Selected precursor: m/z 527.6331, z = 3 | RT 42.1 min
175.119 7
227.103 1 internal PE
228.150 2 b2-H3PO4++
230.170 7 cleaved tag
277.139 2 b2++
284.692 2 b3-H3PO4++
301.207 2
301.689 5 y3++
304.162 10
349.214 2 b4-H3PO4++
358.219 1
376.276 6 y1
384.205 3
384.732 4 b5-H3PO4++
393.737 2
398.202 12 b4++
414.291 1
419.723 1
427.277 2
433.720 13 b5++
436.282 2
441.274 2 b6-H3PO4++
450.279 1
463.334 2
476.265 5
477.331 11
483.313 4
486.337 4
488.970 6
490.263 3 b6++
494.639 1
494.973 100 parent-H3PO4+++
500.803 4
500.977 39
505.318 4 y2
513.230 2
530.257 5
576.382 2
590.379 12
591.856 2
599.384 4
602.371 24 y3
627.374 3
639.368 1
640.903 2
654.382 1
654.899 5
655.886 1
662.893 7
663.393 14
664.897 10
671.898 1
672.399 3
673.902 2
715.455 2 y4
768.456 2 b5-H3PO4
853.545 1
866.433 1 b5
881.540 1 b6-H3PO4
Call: (+229.16)-RS(+79.97)LEAIPEK(+229.16) (high)
PTMs: a TMT 6/10/11-plex tag on the N-terminus, phosphorylation on S2 and a TMT 6/10/11-plex tag on K9
Backbone bonds with an ion: 6 of 8
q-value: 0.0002
Protein's organism: Mus musculus
Measured neutral mass: 1579.877 Da
Stretches of unproven order: R1-S2, L3-E4

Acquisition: The sample under study is from Mus musculus. Recorded for this sample: strain: C57BL/6J; material: quadriceps muscle; extract: TiO2 phosphopeptide enrichment (acetyl-lysine flow-through); sex: male; mixed groups: young, aged, aged + Corylin, pooled reference. Digestion of the proteins employed trypsin. The instrument was Orbitrap Fusion Lumos.